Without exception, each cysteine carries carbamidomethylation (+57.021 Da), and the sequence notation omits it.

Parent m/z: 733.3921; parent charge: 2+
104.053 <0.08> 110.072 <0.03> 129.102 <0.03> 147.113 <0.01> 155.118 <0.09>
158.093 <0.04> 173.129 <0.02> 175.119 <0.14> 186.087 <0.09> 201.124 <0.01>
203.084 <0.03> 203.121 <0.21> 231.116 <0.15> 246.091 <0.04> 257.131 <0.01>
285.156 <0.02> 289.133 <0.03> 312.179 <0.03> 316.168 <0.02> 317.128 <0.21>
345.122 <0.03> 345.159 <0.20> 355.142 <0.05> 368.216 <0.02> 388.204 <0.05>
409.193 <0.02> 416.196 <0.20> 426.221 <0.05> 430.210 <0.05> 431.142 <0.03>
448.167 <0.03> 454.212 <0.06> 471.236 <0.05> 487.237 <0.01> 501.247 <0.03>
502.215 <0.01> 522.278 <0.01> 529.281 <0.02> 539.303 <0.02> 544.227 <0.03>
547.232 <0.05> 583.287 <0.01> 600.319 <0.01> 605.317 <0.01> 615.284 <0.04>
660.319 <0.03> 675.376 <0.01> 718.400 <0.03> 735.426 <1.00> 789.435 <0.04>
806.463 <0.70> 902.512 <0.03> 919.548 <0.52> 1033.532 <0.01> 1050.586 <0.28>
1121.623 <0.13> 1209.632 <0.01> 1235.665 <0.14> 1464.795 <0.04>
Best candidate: VMNAMLAPVINHR
Probability: 99%
Modified residues: none | Chemical formula: C63H108N20O16S2 | Cleavages seen: 10 of 12 | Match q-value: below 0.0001 | Taxon: Nitrososphaera viennensis | Measured neutral mass: 1464.770 Da | Residues the ladder does not order: V1-M2, P8-V9
Peak assignments:
104.053 <0.08>[Imm-M] 110.072 <0.03>[Imm-H] 129.102 <0.03>[?] 147.113 <0.01>[?] 155.118 <0.09>[?]
158.093 <0.04>[y1-NH3] 173.129 <0.02>[?] 175.119 <0.14>[y1] 186.087 <0.09>[int(NA)] 201.124 <0.01>[?]
203.084 <0.03>[int(AM)] 203.121 <0.21>[a2] 231.116 <0.15>[b2] 246.091 <0.04>[int(MN)] 257.131 <0.01>[?]
285.156 <0.02>[?] 289.133 <0.03>[?] 312.179 <0.03>[y2] 316.168 <0.02>[int(AML)] 317.128 <0.21>[int(MNA)]
345.122 <0.03>[?] 345.159 <0.20>[b3] 355.142 <0.05>[?] 368.216 <0.02>[y6(2+)] 388.204 <0.05>[a4]
409.193 <0.02>[y3-NH3] 416.196 <0.20>[b4] 426.221 <0.05>[y3] 430.210 <0.05>[int(NAML)] 431.142 <0.03>[?]
448.167 <0.03>[int(MNAM)] 454.212 <0.06>[?] 471.236 <0.05>[?] 487.237 <0.01>[?] 501.247 <0.03>[?]
502.215 <0.01>[?] 522.278 <0.01>[y4-NH3] 529.281 <0.02>[?] 539.303 <0.02>[y4] 544.227 <0.03>[?]
547.232 <0.05>[b5] 583.287 <0.01>[?] 600.319 <0.01>[?] 605.317 <0.01>[?] 615.284 <0.04>[?]
660.319 <0.03>[b6] 675.376 <0.01>[?] 718.400 <0.03>[y6-NH3] 735.426 <1.00>[y6] 789.435 <0.04>[y7-NH3]
806.463 <0.70>[y7] 902.512 <0.03>[y8-NH3] 919.548 <0.52>[y8] 1033.532 <0.01>[?] 1050.586 <0.28>[y9]
1121.623 <0.13>[y10] 1209.632 <0.01>[?] 1235.665 <0.14>[y11] 1464.795 <0.04>[?]

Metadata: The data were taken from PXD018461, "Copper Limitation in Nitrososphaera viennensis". The sample under study is from Nitrososphaera viennensis EN76. Recorded for this sample: strain: EN76; material: cells; treatment: copper limitation (TETA chelator); time: 13 days; extract: TRIzol protein extract. Protein digestion was performed with trypsin. Source instrument: Q Exactive Plus. Fragment m/z values are singly charged equivalents where a charge could be assigned, and as recorded otherwise.